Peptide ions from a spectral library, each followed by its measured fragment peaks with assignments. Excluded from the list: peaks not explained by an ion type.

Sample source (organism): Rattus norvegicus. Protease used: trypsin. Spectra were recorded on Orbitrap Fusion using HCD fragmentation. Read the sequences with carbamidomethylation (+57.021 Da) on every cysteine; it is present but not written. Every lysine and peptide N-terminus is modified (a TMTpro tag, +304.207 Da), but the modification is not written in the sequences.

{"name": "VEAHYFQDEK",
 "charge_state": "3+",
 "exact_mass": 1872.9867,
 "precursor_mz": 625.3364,
 "moz": [120.081, 136.076, 209.103, 273.134, 301.129, 305.214, 371.214, 376.288, 404.283, 451.320, 452.746, 526.280, 533.325, 562.352, 576.367, 580.362, 604.362, 695.389, 713.426, 741.421, 806.421, 823.447, 970.515, 1133.577],
 "intensity": [8, 24, 4, 3, 3, 11, 83, 6, 13, 25, 14, 3, 38, 5, 9, 17, 100, 18, 8, 19, 8, 11, 11, 4],
 "ann": ["imm F", "imm Y", "internal-AH", "internal-HY-28", "internal-HY", "cleaved tag", "b4(2+)", "a1", "b1", "y1", "b5(2+)", "b6(2+)", "b2", "y2-18", "a3", "y2", "b3", "y3", "a4", "b4", "y4-17", "y4", "y5", "y6"]}
Reliability: 99%

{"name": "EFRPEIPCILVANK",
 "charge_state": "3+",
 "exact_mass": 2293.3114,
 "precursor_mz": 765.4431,
 "moz": [120.081, 258.090, 305.214, 371.175, 434.257, 451.320, 482.264, 484.259, 565.363, 636.400, 667.348, 720.400, 723.890, 735.468, 780.431, 829.967, 848.552, 865.483, 946.496, 963.522, 1059.579, 1076.606, 1333.687, 1630.925, 1658.927],
 "intensity": [15, 23, 45, 20, 33, 79, 35, 14, 45, 76, 78, 18, 72, 48, 100, 41, 23, 16, 13, 20, 25, 15, 14, 13, 13],
 "ann": ["imm F", "internal-PC", "cleaved tag", "internal-IPC", "b1", "y1", "b5(2+)", "internal-IPCI", "y2", "y3", "b8(2+)", "b3-17", "b9(2+)", "y4", "b10(2+)", "b11(2+)", "y5", "b12(2+)", "b5-17", "b5", "b6-17", "b6", "b8", "a11", "b11"]}
Reliability: 99%

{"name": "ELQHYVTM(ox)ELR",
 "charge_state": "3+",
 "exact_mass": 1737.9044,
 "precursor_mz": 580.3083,
 "moz": [136.076, 158.092, 175.119, 288.203, 305.214, 398.219, 406.262, 406.733, 434.257, 488.264, 500.282, 519.345, 547.341, 601.330, 647.404, 665.329, 675.399, 700.398, 764.396, 812.458, 863.461, 927.461, 1000.519],
 "intensity": [23, 9, 38, 47, 23, 11, 14, 44, 83, 7, 15, 7, 63, 37, 12, 9, 100, 60, 12, 10, 52, 7, 19],
 "ann": ["imm Y", "y1-17", "y1", "y2", "cleaved tag", "b4-17(2+)", "a1", "b4(2+)", "b1", "b5(2+)", "y4-64", "a2", "b2", "y5-64", "a3", "y5", "b3", "y6-64", "y6", "b4", "y7-64", "y7", "y8-64"]}
Reliability: 99%

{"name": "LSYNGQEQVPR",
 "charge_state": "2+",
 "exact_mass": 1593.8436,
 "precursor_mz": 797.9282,
 "moz": [175.119, 255.145, 272.171, 305.214, 371.240, 390.303, 418.298, 499.298, 505.330, 668.393, 782.436, 789.414, 813.419, 927.463, 967.516, 1090.526, 1096.558, 1177.557, 1224.616],
 "intensity": [53, 88, 100, 100, 38, 41, 94, 83, 54, 40, 40, 23, 32, 38, 25, 29, 28, 85, 23],
 "ann": ["y1", "y2-17", "y2", "cleaved tag", "y3", "a1", "b1", "y4", "b2", "b3", "b4", "prec-17(2+)", "y7", "y8", "b6", "y9", "b7", "y10", "b8"]}
Reliability: 99%

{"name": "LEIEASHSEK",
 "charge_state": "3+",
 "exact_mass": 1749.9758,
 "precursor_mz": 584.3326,
 "moz": [305.214, 390.304, 402.731, 418.299, 451.320, 547.341, 580.363, 660.425, 667.394, 789.467, 860.505, 929.525, 947.535],
 "intensity": [85, 23, 19, 57, 100, 96, 38, 58, 96, 70, 34, 19, 25],
 "ann": ["cleaved tag", "a1", "y4(2+)", "b1", "y1", "b2", "y2", "b3", "y3", "b4", "b5", "b6-18", "b6"]}
Reliability: 99%